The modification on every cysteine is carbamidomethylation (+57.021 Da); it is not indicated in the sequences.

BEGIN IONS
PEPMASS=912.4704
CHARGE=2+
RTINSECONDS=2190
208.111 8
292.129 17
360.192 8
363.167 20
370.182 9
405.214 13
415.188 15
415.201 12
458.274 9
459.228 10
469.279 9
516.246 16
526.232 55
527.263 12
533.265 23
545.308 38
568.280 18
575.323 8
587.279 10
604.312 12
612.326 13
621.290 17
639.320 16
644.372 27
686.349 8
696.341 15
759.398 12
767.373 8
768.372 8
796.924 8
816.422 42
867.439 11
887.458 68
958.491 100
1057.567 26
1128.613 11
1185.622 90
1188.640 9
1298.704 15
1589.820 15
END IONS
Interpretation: YAYQLGAVAAGDVSSPVR (almost certain, 99%)
Mods: none; Chemical formula: C81H126N22O26; Intensity explained: 72%; Neutral mass: 1822.926 Da; Residues whose order the peaks leave open: Y1-A2, Y3-Q4, S15-R18
Identified fragments: 292.129 internal YQ, 363.167 internal AYQ, 370.182 a3, 405.214 internal YQL, 458.274 y4, 526.232 b4, 545.308 y5, 639.320 b5, 644.372 y6, 696.341 b6, 759.398 y7, 767.373 b7, 816.422 y8, 887.458 y9, 958.491 y10, 1057.567 y11, 1128.613 y12, 1185.622 y13, 1298.704 y14, 1589.820 y16

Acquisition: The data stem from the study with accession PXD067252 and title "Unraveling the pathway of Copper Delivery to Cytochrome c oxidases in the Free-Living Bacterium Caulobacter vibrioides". This one is from Caulobacter vibrioides NA1000. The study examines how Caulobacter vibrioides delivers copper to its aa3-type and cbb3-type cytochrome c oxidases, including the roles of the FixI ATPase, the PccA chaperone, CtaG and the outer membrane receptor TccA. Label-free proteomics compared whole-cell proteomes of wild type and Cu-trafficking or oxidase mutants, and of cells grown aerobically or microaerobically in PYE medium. Washed cell pellets lysed by pressure disruption with 0.01% SDS; FASP with DTT/iodoacetamide and overnight trypsin digestion; nanoElute C18 25 cm nano-LC coupled to timsTOF Pro, DDA-PASEF, Mascot search. Conditions of this sample: strain: NA1000; material: whole cells. Protein digestion was performed with trypsin. The spectra were recorded on timsTOF Pro.